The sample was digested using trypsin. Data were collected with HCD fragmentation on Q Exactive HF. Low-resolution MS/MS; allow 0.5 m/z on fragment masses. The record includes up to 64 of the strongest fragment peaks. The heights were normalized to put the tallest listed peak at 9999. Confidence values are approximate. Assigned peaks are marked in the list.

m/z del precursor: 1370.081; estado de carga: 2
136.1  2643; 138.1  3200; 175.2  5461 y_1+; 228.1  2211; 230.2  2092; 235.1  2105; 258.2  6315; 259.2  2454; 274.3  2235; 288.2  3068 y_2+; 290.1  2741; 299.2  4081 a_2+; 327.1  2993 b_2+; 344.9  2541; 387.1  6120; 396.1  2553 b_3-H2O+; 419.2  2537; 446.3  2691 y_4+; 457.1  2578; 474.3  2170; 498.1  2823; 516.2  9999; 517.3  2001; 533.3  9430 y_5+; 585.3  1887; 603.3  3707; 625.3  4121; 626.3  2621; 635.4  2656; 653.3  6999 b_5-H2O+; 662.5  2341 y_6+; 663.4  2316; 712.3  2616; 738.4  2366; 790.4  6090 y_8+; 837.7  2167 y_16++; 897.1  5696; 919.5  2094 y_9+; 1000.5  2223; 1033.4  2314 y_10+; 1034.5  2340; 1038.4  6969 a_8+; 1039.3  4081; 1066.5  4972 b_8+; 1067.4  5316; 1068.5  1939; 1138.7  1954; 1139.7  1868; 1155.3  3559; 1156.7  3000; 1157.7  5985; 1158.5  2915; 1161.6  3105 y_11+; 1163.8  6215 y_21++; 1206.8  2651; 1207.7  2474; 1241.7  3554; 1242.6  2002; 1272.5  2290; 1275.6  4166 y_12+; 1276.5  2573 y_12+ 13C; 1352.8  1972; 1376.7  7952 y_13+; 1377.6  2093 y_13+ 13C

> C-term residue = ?
Arginine [R].

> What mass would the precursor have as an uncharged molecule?
2738.147 Da, where the mass equals 2 times (m/z − 1.00728).

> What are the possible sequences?
  YYSPC(cam)EEHPAETNQNEGAESGTIR (confident)

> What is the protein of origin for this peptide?
Rho guanine nucleotide exchange factor 35 (ARHGEF35, A5YM69), residues 182 to 205.

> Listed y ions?
y1, y2, y4, y5, y6, y8, y9, y10, y11, y12, y13, y16 and y21.

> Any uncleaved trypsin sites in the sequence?
There are none.